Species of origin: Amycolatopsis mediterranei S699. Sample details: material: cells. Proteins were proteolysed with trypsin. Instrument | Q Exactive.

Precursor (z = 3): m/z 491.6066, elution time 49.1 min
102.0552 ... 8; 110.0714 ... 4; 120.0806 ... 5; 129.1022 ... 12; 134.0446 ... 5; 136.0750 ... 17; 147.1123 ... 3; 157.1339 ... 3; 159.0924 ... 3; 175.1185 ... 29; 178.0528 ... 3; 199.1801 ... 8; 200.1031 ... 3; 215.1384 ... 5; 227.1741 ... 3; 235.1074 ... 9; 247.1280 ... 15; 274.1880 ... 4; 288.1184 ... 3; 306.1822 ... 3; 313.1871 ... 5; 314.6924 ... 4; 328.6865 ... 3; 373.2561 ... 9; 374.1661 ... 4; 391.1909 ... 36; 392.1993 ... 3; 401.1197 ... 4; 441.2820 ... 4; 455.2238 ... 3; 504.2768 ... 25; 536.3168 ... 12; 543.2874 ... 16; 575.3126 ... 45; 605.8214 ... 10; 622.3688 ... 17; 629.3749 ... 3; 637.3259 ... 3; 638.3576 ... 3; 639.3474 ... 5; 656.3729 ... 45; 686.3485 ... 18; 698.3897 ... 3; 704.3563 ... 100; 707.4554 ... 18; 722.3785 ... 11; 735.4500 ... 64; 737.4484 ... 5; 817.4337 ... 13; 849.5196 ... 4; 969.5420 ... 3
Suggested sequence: TNKAQLIEALSER (0.99)
Modifications: none
Precursor mass error: -1.0 ppm
Explained intensity: 59%
Peak labels:
175.1185	y(1)
391.1909	y(3)
504.2768	y(4)
575.3126	y(5)
704.3563	y(6)
817.4337	y(7)
543.2874	b(5)
656.3729	b(6)
328.6865	b(6)++
969.5420	b(9)
374.1661	y(3)-NH3
686.3485	y(6)-H2O
638.3576	b(6)-H2O
639.3474	b(6)-NH3
199.1801	int. LI-CO
200.1031	int. AQ
227.1741	int. LI
313.1871	int. AQL
441.2820	int. KAQL
102.0552	imm E